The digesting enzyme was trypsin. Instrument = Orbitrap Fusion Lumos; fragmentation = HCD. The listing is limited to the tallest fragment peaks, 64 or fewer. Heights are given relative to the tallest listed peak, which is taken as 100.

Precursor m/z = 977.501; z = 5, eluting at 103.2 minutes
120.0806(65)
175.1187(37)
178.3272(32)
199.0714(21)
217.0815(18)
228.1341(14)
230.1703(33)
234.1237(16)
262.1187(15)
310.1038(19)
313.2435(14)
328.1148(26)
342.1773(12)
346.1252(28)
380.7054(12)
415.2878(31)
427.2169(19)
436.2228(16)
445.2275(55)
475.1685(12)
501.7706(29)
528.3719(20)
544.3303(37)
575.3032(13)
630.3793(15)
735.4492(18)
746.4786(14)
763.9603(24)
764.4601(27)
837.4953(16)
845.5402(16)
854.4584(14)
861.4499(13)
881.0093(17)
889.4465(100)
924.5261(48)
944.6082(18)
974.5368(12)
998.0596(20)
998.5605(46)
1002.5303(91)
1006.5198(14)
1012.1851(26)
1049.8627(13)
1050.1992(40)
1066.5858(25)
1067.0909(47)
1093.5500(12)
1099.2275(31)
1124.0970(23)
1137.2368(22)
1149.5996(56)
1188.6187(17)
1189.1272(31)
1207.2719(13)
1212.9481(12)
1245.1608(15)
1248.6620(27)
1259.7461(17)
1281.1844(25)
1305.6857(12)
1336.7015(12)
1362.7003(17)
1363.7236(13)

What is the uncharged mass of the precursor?
The m/z less the proton mass (1.00728), all multiplied by 5, is 4882.469 Da.

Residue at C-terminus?
Arginine, R.

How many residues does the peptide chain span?
The peptide is 40 residues long.

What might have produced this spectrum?
[Acetyl]-SSEEGK[TMT6plex]LFVGGLNFNTDEQALEDHFSSFGPISEVVVVK[TMT6plex]DR (prob. 99%)

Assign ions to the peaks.
immonium F	120.08
y1	175.12
b2-H2O	199.07
b2	217.08
internal-LN	228.13
tag ion	230.17
internal-NF-CO	234.12
internal-NF	262.12
b3-H2O	328.11
internal-GGLN	342.18
b3	346.13
internal-GK[TMT6plex]	415.29
internal-PISE	427.22
b6-H2O^2+	436.22
b6^2+	445.23
b4	475.17
b7^2+	501.77
internal-GK[TMT6plex]L	528.37
internal-EGK[TMT6plex]	544.33
b8^2+	575.30
y9^2+	630.38
y11^2+	735.45
y4	746.48
y12^2+	763.96
y12^2+ 13C	764.46
y13^2+	837.50
y5	845.54
a6	861.45
y14^2+	881.01
b6	889.45
y15^2+	924.53
y6	944.61
a7	974.54
y16^2+	998.06
y16^2+ 13C	998.56
b7	1002.53
y26^3+	1049.86
y26^3+ 13C	1050.20
y17^2+	1066.59
y17^2+ 13C	1067.09
y18^2+	1124.10
b8	1149.60
y19^2+	1188.62
y19^2+ 13C	1189.13
y20^2+	1245.16
b9	1248.66
y9	1259.75
b10	1305.69
b11	1362.70

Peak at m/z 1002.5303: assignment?
The peak at m/z 1002.5303 is b7: the first 7 residues (SSEEGKL), charge 1+.

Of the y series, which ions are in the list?
y1, y4, y5, y6, y9, y11, y12, y13, y14, y15, y16, y17, y18, y19, y20 and y26.

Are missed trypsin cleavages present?
The chain stayed uncut after K6 and K38, which makes 2.

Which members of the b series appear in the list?
b2, b3, b4, b6, b7, b8, b9, b10 and b11.